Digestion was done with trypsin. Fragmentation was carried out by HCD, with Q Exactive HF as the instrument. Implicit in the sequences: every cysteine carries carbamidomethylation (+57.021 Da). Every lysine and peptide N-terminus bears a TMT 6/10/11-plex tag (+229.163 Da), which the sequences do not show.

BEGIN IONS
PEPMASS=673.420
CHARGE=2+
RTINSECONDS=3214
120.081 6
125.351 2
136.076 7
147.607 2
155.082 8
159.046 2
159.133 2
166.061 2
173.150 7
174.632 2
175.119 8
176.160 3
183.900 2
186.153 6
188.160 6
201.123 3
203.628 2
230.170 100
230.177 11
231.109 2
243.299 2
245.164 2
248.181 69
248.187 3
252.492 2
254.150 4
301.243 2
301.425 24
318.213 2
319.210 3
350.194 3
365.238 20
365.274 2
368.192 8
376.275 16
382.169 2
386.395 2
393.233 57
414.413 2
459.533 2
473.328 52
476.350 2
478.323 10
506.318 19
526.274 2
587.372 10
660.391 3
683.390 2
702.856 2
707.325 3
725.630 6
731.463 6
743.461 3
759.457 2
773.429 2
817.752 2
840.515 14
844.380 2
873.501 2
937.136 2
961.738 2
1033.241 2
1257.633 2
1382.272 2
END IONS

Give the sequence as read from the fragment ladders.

Precursor m/z = 673.420, charge = 2+, neutral mass = 1344.825 Da.

y ladder, starting at 19.018 for water plus a proton, read from the C-terminus:
y1 376.275: +357.257 = K(+229.16)
y2 473.328: +97.053 = P
y3 587.372: +114.044 = N
y? 743.461: +156.089 = perhaps R, or G + V (order unknown)
y? 840.515: +97.054 = P
Beyond the last y ion, up to the whole peptide (MH+): 505.32 = perhaps L/I + Y, after taking off the terminal +229.16 (order unknown)

We read the b series from the N-terminus, starting from a proton (1.007):
b1 393.233: +392.226 = Y with the terminal +229.16
b2 506.318: +113.085 = L/I
b4 660.391: +154.073 = perhaps G + P (order unknown)
b5 759.457: +99.066 = V
b6 873.501: +114.044 = N
The last b ion falls 454.32 short of MH+ minus water, which corresponds to perhaps K(+229.16) + P (order unknown)

Across the two ladders, b 660.391 to the complement of y 743.461: 57.01 = G

The match is the peptide YLPGVNPK. Its calculated mass is 1344.817 Da. The mass differences alone cannot distinguish L from I.

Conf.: 0.99
Assigned peaks:
mz,ion
230.170,tag ion
393.233,b(1)
473.328,y(2)
365.238,a(1)
506.318,b(2)
376.275,y(1)
840.515,y(6)
587.372,y(3)
478.323,a(2)
368.192,internal PGVN
136.076,imm. Y
731.463,a(5)
254.150,internal PGV
660.391,b(4)
743.461,y(5)
873.501,b(6)
759.457,b(5)